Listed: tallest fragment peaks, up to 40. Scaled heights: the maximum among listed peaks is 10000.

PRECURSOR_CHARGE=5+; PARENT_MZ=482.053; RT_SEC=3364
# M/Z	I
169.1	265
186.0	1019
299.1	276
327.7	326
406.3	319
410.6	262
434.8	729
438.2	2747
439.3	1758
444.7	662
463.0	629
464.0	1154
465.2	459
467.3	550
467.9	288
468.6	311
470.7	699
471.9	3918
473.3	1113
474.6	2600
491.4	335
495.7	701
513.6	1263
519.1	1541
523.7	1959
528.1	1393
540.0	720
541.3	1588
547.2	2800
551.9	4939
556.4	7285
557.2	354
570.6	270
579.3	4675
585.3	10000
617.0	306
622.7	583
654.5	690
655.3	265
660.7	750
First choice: GQLELINTVEHFNQKPHVM(ox)R
Chance of being right: 90%
Mods: oxidation on M19 | Molecular formula: C105H168N32O31S | Calculated mass: 2405.2274 Da | Share of listed intensity explained: 29% | Source protein: NADH dehydrogenase [ubiquinone] 1 alpha subcomplex subunit 6 (A0A8W8IPF4) | Location: 83-102 | Measured neutral mass: 2405.229 Da | Order taken from the database: G1-Q2, E4-I6, T8-R20
Peak identities: b2-NH3 = 169.1 | b2 = 186.0 | b3 = 299.1 | y12+++ or y8++ = 513.6 | b5 or y4-NH3 = 541.3 | y13+++ = 547.2 | y14+++ = 585.3 | b6 = 654.5

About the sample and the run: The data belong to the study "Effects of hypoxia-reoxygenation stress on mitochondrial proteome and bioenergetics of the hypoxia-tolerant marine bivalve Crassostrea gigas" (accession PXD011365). The specimen is from Magallana gigas. Sample details: material: gill mitochondria. Protein cleavage by trypsin. Fragmented by CID. Fragment masses are of low resolution, good to about 0.5 m/z.